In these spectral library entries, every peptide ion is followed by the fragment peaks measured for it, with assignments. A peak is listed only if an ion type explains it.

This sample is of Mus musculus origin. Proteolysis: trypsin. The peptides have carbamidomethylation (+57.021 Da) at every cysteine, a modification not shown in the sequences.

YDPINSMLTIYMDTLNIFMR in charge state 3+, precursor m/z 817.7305
{"mz": 136.076, "int": 999} [imm Y]
{"mz": 1009.514, "int": 674} [y8]
{"mz": 680.354, "int": 499} [y5]
{"mz": 1140.554, "int": 434} [y9]
{"mz": 1303.620, "int": 413} [y10]
{"mz": 894.485, "int": 392} [y7]
{"mz": 453.228, "int": 320} [y3]
{"mz": 793.440, "int": 265} [y6]
{"mz": 175.119, "int": 215} [y1]
{"mz": 104.053, "int": 196} [imm M]
{"mz": 325.186, "int": 178} [int. PIN]
{"mz": 183.149, "int": 177} [int. PI-CO]
{"mz": 279.097, "int": 151} [b2]
{"mz": 566.312, "int": 145} [y4]
{"mz": 251.100, "int": 138} [a2]
{"mz": 656.342, "int": 127} [int. PINSML]
{"mz": 306.159, "int": 117} [y2]
{"mz": 187.144, "int": 114} [int. LT-CO]
{"mz": 543.261, "int": 102} [int. PINSM]
{"mz": 412.219, "int": 98} [int. PINS]
{"mz": 410.137, "int": 97} [int. YMD]
{"mz": 211.143, "int": 92} [int. PI]
{"mz": 934.434, "int": 91} [b8]
{"mz": 120.081, "int": 91} [imm F]
{"mz": 215.138, "int": 90} [int. LT]
{"mz": 228.134, "int": 85} [int. IN]
{"mz": 992.481, "int": 81} [y8-NH3]
{"mz": 821.350, "int": 81} [b7]
{"mz": 1035.486, "int": 78} [b9]
{"mz": 1285.600, "int": 77} [y10-H2O]
{"mz": 1130.545, "int": 70} [b10-H2O]
Confidence in the match: 99%